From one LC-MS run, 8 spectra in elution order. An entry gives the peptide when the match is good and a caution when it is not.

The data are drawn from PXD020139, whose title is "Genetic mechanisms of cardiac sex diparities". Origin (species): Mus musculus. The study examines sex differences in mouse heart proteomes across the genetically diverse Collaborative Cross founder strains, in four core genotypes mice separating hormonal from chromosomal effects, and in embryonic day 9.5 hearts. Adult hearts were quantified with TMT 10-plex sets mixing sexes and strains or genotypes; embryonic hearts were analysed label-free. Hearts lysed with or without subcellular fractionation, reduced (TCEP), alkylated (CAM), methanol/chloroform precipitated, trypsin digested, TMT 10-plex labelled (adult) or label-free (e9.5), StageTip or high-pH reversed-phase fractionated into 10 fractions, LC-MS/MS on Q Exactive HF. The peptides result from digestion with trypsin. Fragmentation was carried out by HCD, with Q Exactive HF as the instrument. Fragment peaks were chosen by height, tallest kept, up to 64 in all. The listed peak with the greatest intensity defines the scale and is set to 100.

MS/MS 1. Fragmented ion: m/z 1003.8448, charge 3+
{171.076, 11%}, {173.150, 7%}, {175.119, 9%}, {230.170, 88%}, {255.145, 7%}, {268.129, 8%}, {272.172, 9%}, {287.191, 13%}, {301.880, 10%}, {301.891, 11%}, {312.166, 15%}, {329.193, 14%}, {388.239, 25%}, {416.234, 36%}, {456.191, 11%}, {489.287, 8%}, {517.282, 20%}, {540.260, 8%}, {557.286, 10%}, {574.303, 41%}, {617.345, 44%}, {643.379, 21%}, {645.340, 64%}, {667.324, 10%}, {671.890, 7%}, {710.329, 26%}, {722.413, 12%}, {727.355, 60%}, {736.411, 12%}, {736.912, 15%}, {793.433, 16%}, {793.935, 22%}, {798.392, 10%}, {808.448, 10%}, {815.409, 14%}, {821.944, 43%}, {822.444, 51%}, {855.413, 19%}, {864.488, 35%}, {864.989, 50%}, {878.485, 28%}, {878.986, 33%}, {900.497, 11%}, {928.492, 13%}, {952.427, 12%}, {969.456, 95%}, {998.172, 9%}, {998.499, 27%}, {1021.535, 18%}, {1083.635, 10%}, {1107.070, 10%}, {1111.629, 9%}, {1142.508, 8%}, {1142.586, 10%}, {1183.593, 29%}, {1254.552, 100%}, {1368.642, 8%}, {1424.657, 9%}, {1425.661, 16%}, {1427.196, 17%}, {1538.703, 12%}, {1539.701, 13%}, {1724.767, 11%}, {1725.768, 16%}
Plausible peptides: {"(tmt)-GETGAP(ox)GLK(tmt)GENGLP(ox)GDNGAP(ox)GPMGPR": 0.75, "none of these": 0.25}
Precursor neutral mass: 3008.513 Da
Annotation: {"int P(ox)G": 171.076, "y1": 175.119, "whole tag": 230.170, "y2-NH3": 255.145, "int P(ox)GP": 268.129, "y2": 272.172, "b1": 287.191, "y3-NH3": 312.166, "y3": 329.193, "a2": 388.239, "b2": 416.234, "int P(ox)GPMG": 456.191, "a3": 489.287, "b3": 517.282, "y5-NH3": 540.260, "y5": 557.286, "b4": 574.303, "a5": 617.345, "b9^2+": 643.379, "b5": 645.340, "b10^2+": 671.890, "y7-NH3": 710.329, "y7": 727.355, "b11^2+": 736.411, "b11^2+ 13C": 736.912, "b12^2+": 793.433, "b12^2+ 13C": 793.935, "y8": 798.392, "b7": 815.409, "b13^2+": 821.944, "b13^2+ 13C": 822.444, "y9": 855.413, "b14^2+": 878.485, "b14^2+ 13C": 878.986, "a8": 900.497, "b8": 928.492, "y10-NH3": 952.427, "y10": 969.456, "precursor-NH3^3+": 998.172, "precursor-NH3^3+ 13C": 998.499, "y13": 1254.552, "y15": 1424.657, "y16": 1538.703, "y16 13C": 1539.701, "y18": 1724.767, "y18 13C": 1725.768}

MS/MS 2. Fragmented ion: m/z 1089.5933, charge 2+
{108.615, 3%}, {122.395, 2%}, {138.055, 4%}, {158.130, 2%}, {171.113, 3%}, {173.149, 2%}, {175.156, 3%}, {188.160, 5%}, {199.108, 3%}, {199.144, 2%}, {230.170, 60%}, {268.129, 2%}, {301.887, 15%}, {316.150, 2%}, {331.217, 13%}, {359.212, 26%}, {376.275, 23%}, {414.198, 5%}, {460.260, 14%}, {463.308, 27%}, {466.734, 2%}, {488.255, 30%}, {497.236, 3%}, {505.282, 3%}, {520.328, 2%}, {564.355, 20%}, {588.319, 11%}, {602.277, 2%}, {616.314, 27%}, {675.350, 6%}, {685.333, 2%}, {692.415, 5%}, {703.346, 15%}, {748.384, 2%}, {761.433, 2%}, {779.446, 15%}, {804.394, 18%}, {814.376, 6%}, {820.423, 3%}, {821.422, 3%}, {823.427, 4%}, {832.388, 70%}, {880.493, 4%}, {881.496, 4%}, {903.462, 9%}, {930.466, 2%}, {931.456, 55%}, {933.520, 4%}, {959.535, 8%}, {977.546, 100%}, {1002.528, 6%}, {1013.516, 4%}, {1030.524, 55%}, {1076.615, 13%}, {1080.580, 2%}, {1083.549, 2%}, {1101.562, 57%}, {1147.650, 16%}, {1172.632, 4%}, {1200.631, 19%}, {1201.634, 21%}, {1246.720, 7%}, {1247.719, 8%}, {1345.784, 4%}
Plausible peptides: {"(tmt)-EEQSEVVAVPTSQTSK(tmt) with an M+1 precursor": 0.99}
Elemental formula: C87[13C]8H159N21[15N]2O34 | Intensity explained: 92% | Organism: Mus musculus | Precursor neutral mass: 2177.172 Da (M+1 peak)
Annotation: {"int VA": 171.113, "int PT": 199.108, "int VV": 199.144, "whole tag": 230.170, "int SEV": 316.150, "a1": 331.217, "b1": 359.212, "y1": 376.275, "int PTSQ": 414.198, "a2": 460.260, "y2": 463.308, "b2": 488.255, "y3": 564.355, "a3": 588.319, "int PTSQTS": 602.277, "b3": 616.314, "a4": 675.350, "b4-H2O": 685.333, "y4": 692.415, "b4": 703.346, "y5-H2O": 761.433, "y5": 779.446, "a5": 804.394, "b5-H2O": 814.376, "b5": 832.388, "y6": 880.493, "y6 13C": 881.496, "a6": 903.462, "b6": 931.456, "y7-H2O": 959.535, "y7": 977.546, "a7": 1002.528, "b7": 1030.524, "y8": 1076.615, "precursor-NH3^2+": 1080.580, "b8-H2O": 1083.549, "b8": 1101.562, "y9": 1147.650, "a9": 1172.632, "b9": 1200.631, "b9 13C": 1201.634, "y10": 1246.720, "y10 13C": 1247.719, "y11": 1345.784}

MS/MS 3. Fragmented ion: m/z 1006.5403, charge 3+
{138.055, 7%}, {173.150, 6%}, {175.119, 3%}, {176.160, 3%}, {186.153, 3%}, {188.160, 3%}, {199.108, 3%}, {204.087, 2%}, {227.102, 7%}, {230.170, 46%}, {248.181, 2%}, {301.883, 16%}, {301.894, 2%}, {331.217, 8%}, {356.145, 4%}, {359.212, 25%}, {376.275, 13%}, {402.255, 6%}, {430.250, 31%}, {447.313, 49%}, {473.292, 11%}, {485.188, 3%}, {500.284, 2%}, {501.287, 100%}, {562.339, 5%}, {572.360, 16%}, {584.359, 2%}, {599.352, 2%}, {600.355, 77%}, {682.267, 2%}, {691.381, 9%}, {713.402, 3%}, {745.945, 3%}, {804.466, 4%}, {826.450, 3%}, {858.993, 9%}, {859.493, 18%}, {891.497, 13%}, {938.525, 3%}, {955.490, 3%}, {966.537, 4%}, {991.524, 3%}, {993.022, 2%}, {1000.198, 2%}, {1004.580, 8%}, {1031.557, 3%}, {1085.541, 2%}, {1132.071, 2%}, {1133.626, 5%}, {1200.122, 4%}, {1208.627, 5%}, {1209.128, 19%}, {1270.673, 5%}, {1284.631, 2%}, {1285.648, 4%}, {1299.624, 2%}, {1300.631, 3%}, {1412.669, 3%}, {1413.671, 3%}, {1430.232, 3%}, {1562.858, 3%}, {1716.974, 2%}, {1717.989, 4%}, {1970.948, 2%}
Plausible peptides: {"(tmt)-EAAVPEEEGGTPEK(tmt)EISIEDAK(tmt) with an M+2 precursor": 0.99}
Elemental formula: C122[13C]12H218N27[15N]3O47 | Intensity explained: 85% | Organism: Mus musculus | Precursor neutral mass: 3016.599 Da (M+2 peak)
Annotation: {"int TP": 199.108, "int PE": 227.102, "whole tag": 230.170, "a1": 331.217, "int PEE": 356.145, "b1": 359.212, "y1": 376.275, "a2": 402.255, "b2": 430.250, "y2": 447.313, "a3": 473.292, "int PEEE": 485.188, "b3": 501.287, "y3": 562.339, "a4": 572.360, "int PEK(tmt)": 584.359, "b4": 600.355, "y4": 691.381, "int PEK(tmt)E": 713.402, "y9^2+": 745.945, "y5": 804.466, "b6": 826.450, "y11^2+": 858.993, "y11^2+ 13C": 859.493, "y6": 891.497, "b7": 955.490, "y14^2+": 966.537, "precursor-NH3^3+": 1000.198, "y7": 1004.580, "y8": 1133.626, "y18-NH3^2+": 1200.122, "y18^2+": 1208.627, "y18^2+ 13C": 1209.128, "b11": 1299.624, "b11 13C": 1300.631, "y11": 1716.974, "y11 13C": 1717.989}

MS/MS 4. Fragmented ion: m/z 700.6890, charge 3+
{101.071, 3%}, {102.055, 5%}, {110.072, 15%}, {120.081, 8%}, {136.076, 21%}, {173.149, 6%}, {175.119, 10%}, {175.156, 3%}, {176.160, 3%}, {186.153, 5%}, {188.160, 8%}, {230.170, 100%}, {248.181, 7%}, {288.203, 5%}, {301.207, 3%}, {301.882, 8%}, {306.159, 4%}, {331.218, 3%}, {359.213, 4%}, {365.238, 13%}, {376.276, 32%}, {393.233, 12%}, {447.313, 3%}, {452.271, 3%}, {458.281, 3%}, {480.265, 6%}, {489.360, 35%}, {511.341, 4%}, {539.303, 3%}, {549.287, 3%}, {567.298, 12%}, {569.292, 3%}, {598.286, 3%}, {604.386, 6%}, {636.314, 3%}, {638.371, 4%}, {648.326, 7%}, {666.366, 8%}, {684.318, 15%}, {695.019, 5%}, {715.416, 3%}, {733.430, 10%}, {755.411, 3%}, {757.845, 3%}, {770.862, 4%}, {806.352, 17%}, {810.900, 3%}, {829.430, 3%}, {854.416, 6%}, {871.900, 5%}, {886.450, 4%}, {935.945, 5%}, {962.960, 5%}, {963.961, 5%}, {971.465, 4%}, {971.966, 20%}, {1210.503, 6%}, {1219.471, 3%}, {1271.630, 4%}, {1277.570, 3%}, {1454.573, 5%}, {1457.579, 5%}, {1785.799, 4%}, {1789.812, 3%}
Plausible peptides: {"(tmt)-YSSVYGASVSDEDLK(tmt) plus a sodium ion in place of a proton (+21.982 Da), site not determined": 0.90}
Organism: Mus musculus | Precursor neutral mass: 2099.045 Da
Annotation: {"immonium E": 102.055, "immonium Y": 136.076, "whole tag": 230.170, "a1": 365.238, "y1": 376.276, "b1": 393.233, "a2": 452.271, "b2": 480.265, "y2": 489.360, "a3": 539.303, "b3-H2O": 549.287, "b3": 567.298, "y3": 604.386, "y10^2+": 636.314, "a4": 638.371, "b4": 666.366, "precursor-NH3^3+": 695.019, "y4-H2O": 715.416, "y4": 733.430, "y13^2+": 810.900, "b5": 829.430, "y14^2+": 854.416, "b6": 886.450, "y10": 1271.630}

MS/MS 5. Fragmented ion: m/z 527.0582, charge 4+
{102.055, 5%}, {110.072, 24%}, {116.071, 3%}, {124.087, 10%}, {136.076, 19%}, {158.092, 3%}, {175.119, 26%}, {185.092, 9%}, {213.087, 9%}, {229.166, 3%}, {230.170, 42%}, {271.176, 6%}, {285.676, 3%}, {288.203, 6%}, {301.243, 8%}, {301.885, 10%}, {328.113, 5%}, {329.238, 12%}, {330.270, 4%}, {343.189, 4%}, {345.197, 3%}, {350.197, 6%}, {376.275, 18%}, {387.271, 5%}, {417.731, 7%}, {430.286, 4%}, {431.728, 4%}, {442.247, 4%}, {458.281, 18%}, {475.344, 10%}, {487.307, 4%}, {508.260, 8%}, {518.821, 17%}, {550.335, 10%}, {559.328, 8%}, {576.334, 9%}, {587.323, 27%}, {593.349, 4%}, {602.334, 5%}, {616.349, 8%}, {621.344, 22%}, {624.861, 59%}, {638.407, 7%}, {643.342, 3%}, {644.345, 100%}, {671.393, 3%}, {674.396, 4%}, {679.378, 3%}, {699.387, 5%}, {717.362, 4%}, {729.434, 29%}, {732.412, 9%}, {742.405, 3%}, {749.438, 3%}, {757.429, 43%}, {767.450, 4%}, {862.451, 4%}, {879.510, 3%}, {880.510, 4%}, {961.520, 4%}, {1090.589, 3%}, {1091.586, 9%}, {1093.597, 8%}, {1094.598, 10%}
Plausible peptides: {"(tmt)-VEEGIVPDK(tmt)EYVLR with an M+1 precursor": 0.99}
Elemental formula: C90[13C]8H160N20[15N]2O28 | Intensity explained: 70% | Organism: Mus musculus | Precursor neutral mass: 2104.204 Da (M+1 peak)
Annotation: {"immonium E": 102.055, "immonium Y": 136.076, "y1-NH3": 158.092, "y1": 175.119, "int PD-CO": 185.092, "int PD": 213.087, "whole tag": 230.170, "y2-NH3": 271.176, "y2": 288.203, "a1": 301.243, "b1": 329.238, "y3": 387.271, "a2": 430.286, "b2": 458.281, "int K(tmt)E": 487.307, "y6^2+": 518.821, "y4": 550.335, "a3": 559.328, "y7^2+": 576.334, "b3": 587.323, "int DK(tmt)E": 602.334, "y8-NH3^2+": 616.349, "y8^2+": 624.861, "b4": 644.345, "y9^2+": 674.396, "y5": 679.378, "int PDK(tmt)E": 699.387, "a5": 729.434, "int K(tmt)EYV": 749.438, "b5": 757.429, "int PDK(tmt)EY": 862.451, "int PDK(tmt)EYV": 961.520}

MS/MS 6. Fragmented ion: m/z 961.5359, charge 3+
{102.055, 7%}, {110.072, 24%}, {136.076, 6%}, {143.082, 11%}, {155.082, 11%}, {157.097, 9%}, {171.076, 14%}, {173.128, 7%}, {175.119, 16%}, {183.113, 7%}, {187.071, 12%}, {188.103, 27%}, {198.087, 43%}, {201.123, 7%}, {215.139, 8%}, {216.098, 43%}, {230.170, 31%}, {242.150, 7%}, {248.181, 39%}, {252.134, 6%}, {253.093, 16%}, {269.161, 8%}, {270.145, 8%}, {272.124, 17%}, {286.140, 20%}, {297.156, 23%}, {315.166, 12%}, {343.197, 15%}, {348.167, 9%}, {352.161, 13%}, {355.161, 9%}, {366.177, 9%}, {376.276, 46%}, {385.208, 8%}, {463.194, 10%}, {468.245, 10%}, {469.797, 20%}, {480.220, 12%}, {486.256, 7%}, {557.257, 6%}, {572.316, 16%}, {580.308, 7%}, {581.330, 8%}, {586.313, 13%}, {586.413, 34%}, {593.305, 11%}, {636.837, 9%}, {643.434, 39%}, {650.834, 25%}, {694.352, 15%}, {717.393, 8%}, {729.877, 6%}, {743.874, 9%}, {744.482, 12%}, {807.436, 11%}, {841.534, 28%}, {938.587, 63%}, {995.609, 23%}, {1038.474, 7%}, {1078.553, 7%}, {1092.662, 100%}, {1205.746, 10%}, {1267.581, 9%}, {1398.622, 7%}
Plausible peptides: {"NTVGEVGDVITIQVHDIPGPPTGPIK(tmt)": 0.90}
Elemental formula: C126[13C]4H213N32[15N]O40 | Intensity explained: 71% | Organism: Mus musculus | Precursor neutral mass: 2881.586 Da
Annotation: {"immonium E": 102.055, "immonium H": 110.072, "int PG": 155.082, "int VG": 157.097, "int TV-CO": 173.128, "int TV-H2O": 183.113, "int GE": 187.071, "a2": 188.103, "b2-H2O": 198.087, "int TV": 201.123, "int IT": 215.139, "b2": 216.098, "whole tag": 230.170, "int IQ": 242.150, "int PGP": 252.134, "int HD": 253.093, "int VGD": 272.124, "int VGE": 286.140, "b3-H2O": 297.156, "b3": 315.166, "int TIQ": 343.197, "int VHD": 352.161, "b4-NH3": 355.161, "int HDI": 366.177, "y1": 376.276, "int VGEV": 385.208, "y7^2+": 469.797, "int QVHD": 480.220, "y3": 586.413, "y4": 643.434, "y5": 744.482, "y6": 841.534, "y7": 938.587, "y8": 995.609, "y9": 1092.662, "y10": 1205.746}

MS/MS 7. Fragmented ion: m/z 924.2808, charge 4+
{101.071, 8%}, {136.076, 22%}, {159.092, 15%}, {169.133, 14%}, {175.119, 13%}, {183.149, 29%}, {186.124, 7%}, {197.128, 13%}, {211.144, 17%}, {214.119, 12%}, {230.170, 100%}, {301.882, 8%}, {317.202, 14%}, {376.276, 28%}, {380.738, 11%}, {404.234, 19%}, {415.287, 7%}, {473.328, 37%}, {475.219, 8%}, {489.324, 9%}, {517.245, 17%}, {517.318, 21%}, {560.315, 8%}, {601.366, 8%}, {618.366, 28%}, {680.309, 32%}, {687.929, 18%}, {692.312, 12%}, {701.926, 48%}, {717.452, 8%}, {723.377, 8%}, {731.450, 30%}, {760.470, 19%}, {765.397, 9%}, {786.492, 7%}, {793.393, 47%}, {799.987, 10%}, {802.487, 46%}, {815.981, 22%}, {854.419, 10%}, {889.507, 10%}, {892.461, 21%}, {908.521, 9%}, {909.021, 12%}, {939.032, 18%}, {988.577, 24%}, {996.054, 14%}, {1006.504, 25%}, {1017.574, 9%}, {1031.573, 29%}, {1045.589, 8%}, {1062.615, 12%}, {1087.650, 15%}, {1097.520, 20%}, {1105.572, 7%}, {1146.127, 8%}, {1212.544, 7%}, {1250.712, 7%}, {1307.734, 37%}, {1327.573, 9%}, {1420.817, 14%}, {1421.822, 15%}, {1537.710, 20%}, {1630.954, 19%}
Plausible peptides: {"(tmt)-SSITLAWGK(tmt)PVYDGGAPIIGYVVEMRPK(tmt) with an M+2 precursor": 0.99}
Elemental formula: C163[13C]12H278N37[15N]3O44S | Intensity explained: 68% | Organism: Mus musculus | Precursor neutral mass: 3693.094 Da (M+2 peak)
Annotation: {"immonium Y": 136.076, "immonium W": 159.092, "int PV-CO": 169.133, "int PI-CO": 183.149, "int PV": 197.128, "int PI": 211.144, "whole tag": 230.170, "b1": 317.202, "y1": 376.276, "y4^2+": 380.738, "b2": 404.234, "int GK(tmt)": 415.287, "y2": 473.328, "int PVYD": 475.219, "a3": 489.324, "b3": 517.318, "int WGK(tmt)": 601.366, "b4": 618.366, "b9^2+": 701.926, "int K(tmt)PVY": 717.452, "b5": 731.450, "y4": 760.470, "b11^2+": 799.987, "b6": 802.487, "y12^2+": 815.981, "y5": 889.507, "y15^2+": 908.521, "y15^2+ 13C": 909.021, "b13^2+": 939.032, "b15^2+": 996.054, "b16^2+": 1031.573, "b8": 1045.589, "y7": 1087.650, "y8": 1250.712, "y9": 1307.734, "y10": 1420.817, "y10 13C": 1421.822, "y12": 1630.954}

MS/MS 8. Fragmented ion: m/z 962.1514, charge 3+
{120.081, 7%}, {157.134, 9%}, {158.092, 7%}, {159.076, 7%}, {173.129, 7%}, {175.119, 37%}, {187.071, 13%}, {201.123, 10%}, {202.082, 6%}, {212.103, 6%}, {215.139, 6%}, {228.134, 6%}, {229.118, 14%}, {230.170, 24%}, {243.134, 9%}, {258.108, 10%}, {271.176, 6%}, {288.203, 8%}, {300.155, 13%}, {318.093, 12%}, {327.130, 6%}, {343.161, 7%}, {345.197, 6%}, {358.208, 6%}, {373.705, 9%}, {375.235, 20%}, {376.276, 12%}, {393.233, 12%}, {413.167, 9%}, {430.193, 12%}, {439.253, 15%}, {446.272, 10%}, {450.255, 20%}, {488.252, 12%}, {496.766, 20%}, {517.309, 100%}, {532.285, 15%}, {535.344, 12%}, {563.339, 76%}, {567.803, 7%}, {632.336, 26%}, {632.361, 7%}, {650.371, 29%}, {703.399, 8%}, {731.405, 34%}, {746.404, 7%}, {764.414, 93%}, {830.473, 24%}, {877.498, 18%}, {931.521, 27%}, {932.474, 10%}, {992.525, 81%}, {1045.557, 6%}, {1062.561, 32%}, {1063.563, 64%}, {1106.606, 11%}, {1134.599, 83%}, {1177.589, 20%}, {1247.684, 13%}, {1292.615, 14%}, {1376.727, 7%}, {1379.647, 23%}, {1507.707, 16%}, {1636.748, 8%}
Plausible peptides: {"(tmt)-YGISNLDAAIEGASDDMTVVDAASLR with an M+1 precursor": 0.99}
Elemental formula: C119[13C]4H200N31[15N]O45S | Intensity explained: 88% | Organism: Mus musculus | Precursor neutral mass: 2883.432 Da (M+1 peak)
Annotation: {"y1-NH3": 158.092, "int AS": 159.076, "int IS-CO": 173.129, "y1": 175.119, "int DA": 187.071, "int IS": 201.123, "int SN": 202.082, "int IE-CO": 215.139, "int NL": 228.134, "int LD": 229.118, "whole tag": 230.170, "int IE": 243.134, "int DAA": 258.108, "y2-NH3": 271.176, "y2": 288.203, "int LDA": 300.155, "int SDD": 318.093, "int NLD": 343.161, "y3-NH3": 358.208, "y3": 375.235, "b1": 393.233, "int SNLD": 430.193, "y4": 446.272, "b2": 450.255, "y5": 517.309, "a3": 535.344, "b3": 563.339, "y6": 632.336, "b4-H2O": 632.361, "b4": 650.371, "y7": 731.405, "b5-H2O": 746.404, "b5": 764.414, "y8": 830.473, "b6": 877.498, "y9": 931.521, "b7": 992.525, "b8-H2O": 1045.557, "y10": 1062.561, "b8": 1063.563, "a9": 1106.606, "b9": 1134.599, "y11": 1177.589, "b10": 1247.684, "y12": 1292.615, "b11": 1376.727, "y13": 1379.647, "y15": 1507.707, "y16": 1636.748}